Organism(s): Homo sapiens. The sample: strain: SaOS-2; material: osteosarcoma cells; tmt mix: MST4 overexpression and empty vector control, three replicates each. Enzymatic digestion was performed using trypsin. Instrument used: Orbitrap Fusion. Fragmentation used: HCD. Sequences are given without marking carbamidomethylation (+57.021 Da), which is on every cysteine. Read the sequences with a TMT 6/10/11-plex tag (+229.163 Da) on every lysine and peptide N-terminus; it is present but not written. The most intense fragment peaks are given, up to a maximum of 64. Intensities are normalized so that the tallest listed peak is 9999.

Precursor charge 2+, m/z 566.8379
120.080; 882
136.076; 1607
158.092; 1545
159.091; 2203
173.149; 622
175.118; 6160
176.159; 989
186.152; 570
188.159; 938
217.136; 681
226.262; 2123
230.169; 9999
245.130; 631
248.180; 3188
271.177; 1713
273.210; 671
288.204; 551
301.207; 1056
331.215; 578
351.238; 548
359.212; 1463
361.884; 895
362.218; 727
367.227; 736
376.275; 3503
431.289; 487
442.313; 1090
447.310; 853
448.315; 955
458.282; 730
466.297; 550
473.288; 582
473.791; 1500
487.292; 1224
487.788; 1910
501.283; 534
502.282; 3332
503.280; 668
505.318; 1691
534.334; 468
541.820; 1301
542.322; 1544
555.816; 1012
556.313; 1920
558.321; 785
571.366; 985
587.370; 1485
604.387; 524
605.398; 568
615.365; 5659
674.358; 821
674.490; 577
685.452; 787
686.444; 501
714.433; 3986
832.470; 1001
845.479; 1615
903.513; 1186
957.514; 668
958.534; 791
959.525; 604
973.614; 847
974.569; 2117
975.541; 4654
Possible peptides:
1. ASNIVMLR	near certain, 98%
Modifications: only the fixed ones | Elemental formula: C46[13C]4H90N13[15N]O13S | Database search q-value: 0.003 | Protein's organism: Homo sapiens | Residues whose order the peaks leave open: S2-N3
Matched peaks: 158.092 -> y1-17, 175.118 -> y1, 230.169 -> whole tag, 271.177 -> y2-17, 273.210 -> a1, 288.204 -> y2, 301.207 -> b1, 501.283 -> y4-17, 502.282 -> b3, 558.321 -> parent-17^2, 587.370 -> a4, 615.365 -> b4, 686.444 -> a5, 714.433 -> b5, 832.470 -> y7, 845.479 -> b6